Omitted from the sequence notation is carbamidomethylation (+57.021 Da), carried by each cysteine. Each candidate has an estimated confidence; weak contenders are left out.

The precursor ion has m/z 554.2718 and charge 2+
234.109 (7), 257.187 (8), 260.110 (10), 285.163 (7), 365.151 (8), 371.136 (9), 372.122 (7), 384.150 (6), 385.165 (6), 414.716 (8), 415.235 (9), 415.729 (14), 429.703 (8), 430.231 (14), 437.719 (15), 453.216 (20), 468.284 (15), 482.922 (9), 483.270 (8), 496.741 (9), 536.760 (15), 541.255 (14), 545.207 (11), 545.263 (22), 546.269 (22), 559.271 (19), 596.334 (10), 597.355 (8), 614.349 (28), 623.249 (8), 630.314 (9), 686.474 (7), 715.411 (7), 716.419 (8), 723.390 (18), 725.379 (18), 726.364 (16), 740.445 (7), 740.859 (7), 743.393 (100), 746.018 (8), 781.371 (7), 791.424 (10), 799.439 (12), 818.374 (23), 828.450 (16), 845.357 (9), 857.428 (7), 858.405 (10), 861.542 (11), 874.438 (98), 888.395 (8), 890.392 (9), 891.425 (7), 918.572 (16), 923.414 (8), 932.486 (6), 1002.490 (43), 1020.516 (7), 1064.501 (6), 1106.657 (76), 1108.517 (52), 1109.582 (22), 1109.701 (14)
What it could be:
1. ALSK(hib)QEMQS - 0.90
Monoisotopic mass: 1106.5278 Da; Intensity explained: 43%; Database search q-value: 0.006; Protein: Heterogeneous nuclear ribonucleoprotein A3 (Hnrnpa3, Q8BG05); Residues: 201-209; Species: Mus musculus; Residues the ladder does not order: A1-L2, S3-Q5
Identified fragments:
234.109,y2
365.151,y3
923.414,y7
614.349,b5
743.393,b6
874.438,b7
437.719,b7²⁺
1002.490,b8
818.374,y6-H2O
468.284,b4-H2O
596.334,b5-H2O
725.379,b6-H2O
726.364,b6-NH3
545.263,precursor-H2O²⁺
430.231,internal-SK(hib)Q
559.271,internal-SK(hib)QE

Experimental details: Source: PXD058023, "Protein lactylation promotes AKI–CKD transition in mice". Organism of origin: Mus musculus. Sample details: material: kidney. Protein digestion was performed with trypsin. Recorded on timsTOF Pro. Fragment peaks have been charge-reduced to 1+ wherever their charge could be determined.